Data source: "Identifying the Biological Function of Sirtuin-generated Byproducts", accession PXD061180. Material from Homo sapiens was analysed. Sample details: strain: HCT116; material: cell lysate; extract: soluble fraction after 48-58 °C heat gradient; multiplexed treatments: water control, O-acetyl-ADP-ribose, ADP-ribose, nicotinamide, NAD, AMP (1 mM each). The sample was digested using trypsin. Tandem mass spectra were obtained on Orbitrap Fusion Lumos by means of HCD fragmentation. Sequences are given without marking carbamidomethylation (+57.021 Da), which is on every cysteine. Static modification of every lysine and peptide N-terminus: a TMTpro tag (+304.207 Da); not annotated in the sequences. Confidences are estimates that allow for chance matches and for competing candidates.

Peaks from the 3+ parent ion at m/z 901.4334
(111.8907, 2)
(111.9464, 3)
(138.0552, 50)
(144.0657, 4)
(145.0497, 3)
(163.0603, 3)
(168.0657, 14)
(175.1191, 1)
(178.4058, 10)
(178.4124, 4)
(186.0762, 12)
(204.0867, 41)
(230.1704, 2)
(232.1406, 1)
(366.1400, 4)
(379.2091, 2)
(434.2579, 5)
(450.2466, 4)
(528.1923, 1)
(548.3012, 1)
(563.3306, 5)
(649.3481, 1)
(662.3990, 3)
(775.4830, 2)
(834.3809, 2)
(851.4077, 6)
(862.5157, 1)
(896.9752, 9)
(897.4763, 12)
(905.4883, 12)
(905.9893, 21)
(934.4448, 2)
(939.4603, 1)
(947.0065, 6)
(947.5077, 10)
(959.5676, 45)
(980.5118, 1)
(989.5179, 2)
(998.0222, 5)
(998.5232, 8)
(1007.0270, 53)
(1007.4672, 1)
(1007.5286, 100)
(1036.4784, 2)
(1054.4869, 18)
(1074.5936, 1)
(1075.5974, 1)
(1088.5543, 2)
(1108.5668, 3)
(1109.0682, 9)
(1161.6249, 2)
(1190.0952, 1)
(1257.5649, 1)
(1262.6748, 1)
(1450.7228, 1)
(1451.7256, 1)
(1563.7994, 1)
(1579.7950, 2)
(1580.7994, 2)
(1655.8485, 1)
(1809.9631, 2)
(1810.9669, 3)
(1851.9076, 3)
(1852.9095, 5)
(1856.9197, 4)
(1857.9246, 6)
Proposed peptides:
#1 EN[Glycan:HexNAc2Hex3]TSDPSLVIAFGR	very likely, 90%
Elemental formula: C107[13C]7H185N21[15N]2O51
Calculated mass: 2701.2765 Da
Share of listed intensity explained: 74%
From protein: Lysosome-associated membrane glycoprotein 1 (LAMP1, P11279)
Residues: 83-96
Neutral mass: 2701.278 Da
Assigned peaks:
- 138.06: oxonium HexNAc fragment
- 144.07: oxonium HexNAc fragment
- 168.07: oxonium HexNAc-2H2O
- 175.12: y1
- 186.08: oxonium HexNAc-H2O
- 204.09: oxonium HexNAc
- 232.14: y2
- 366.14: oxonium HexHexNAc
- 379.21: y3
- 434.26: b1
- 450.25: y4
- 528.19: oxonium Hex2HexNAc
- 548.30: b2
- 563.33: y5
- 649.35: b3
- 662.40: y6
- 775.48: y7
- 834.38: b5-NH3
- 851.41: b5
- 862.52: y8
- 905.49: Y0++
- 905.99: Y0++ iso1
- 959.57: y9
- 1007.03: Y1++
- 1007.53: Y1++ iso1
- 1074.59: y10
- 1075.60: y10 iso1
- 1108.57: Y2++
- 1161.62: y11
- 1262.67: y12
- 1809.96: Y0
- 1810.97: Y0 iso1